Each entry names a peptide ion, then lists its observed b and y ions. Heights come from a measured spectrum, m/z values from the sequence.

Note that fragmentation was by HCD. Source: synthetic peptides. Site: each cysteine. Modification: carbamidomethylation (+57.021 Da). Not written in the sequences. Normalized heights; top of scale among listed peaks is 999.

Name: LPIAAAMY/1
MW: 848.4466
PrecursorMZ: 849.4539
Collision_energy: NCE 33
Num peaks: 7
211.144 952 b2
313.122 176 y2
324.228 376 b3
395.265 999 b4
466.302 681 b5
537.340 940 b6
668.380 176 b7

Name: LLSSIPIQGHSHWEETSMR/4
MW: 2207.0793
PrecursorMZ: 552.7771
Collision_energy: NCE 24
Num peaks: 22
175.119 10 y1
227.175 230 b2
314.207 20 b3
401.239 10 b4
469.705 20 y7²⁺
494.239 10 y4
565.595 859 y14³⁺
581.751 10 y9²⁺
603.290 130 y15³⁺
623.282 30 y5
632.300 20 y16³⁺
650.280 10 y10²⁺
661.311 330 y17³⁺
678.791 60 y11²⁺
699.006 50 y18³⁺
742.820 80 y12²⁺
752.324 30 y6
799.362 40 y13²⁺
847.889 999 y14²⁺
904.431 30 y15²⁺
938.404 20 y7
947.947 20 y16²⁺

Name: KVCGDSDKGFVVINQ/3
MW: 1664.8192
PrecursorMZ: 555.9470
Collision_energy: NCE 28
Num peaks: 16
147.076 559 y1
228.171 40 b2
261.119 350 y2
374.203 50 y3
388.201 30 b3
547.750 100 b10²⁺
560.250 60 b5
597.285 539 b11²⁺
639.820 110 y12²⁺
646.819 999 b12²⁺
703.361 360 b13²⁺
760.382 250 b14²⁺
762.309 70 b7
890.404 20 b8
1094.494 30 b10
1193.562 20 b11